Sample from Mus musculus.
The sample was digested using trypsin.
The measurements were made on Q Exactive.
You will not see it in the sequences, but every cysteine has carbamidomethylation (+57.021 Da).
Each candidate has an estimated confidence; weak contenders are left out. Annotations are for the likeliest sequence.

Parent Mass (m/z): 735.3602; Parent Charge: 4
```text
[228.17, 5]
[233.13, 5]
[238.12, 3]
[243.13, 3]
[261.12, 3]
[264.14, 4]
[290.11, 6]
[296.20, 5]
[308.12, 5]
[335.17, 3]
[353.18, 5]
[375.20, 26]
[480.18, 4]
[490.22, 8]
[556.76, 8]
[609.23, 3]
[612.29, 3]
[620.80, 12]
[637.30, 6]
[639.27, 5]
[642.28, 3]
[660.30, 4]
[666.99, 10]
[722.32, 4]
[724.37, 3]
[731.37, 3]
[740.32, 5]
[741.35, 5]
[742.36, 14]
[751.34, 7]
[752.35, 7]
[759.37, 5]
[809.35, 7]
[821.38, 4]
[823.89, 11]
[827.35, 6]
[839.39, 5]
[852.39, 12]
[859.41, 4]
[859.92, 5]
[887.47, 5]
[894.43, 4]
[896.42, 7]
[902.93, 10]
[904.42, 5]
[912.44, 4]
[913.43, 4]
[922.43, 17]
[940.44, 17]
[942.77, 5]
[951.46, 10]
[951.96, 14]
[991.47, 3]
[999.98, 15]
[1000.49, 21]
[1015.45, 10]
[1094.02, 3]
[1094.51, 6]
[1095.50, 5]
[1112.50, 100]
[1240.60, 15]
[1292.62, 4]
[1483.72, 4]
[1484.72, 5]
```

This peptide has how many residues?
27 amino acid residues.

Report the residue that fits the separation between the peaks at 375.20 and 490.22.
The observed gap, 115.02, agrees with the residue mass of aspartate (D), 115.03.

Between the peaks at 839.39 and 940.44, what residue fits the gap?
A difference of 101.05 is observed; it matches threonine (T), residue mass 101.05.

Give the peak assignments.
375.20 = y3, 490.22 = y4, 637.30 = y5, 751.34 = y6, 852.39 = y7, 1015.45 = y8, 1112.50 = y9, 556.76 = y9++, 1240.60 = y10, 620.80 = y10++, 1483.72 = y13, 742.36 = y13++, 823.89 = y14++, 859.41 = y15++, 902.93 = y16++, 951.46 = y17++, 999.98 = y18++, 666.99 = y18+++, 1094.02 = y20++, 913.43 = y25+++, 839.39 = b8, 940.44 = b9, 1292.62 = b13, 612.29 = y10-NH3++, 991.47 = y18-NH3++, 296.20 = b3-H2O, 821.38 = b8-H2O, 922.43 = b9-H2O, 912.44 = a9, 228.17 = int VK, 233.13 = int PY-CO, 243.13 = int LE, 261.12 = int PY, 290.11 = int YGS-H2O, 308.12 = int YGS, 353.18 = int PPSA, 859.92 = y15++ isotope, 951.96 = y17++ isotope, 1000.49 = y18++ isotope, 1484.72 = y13 isotope

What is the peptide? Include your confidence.
LSLEGDHSTPPSAYGSVKPYTNFDAER - very likely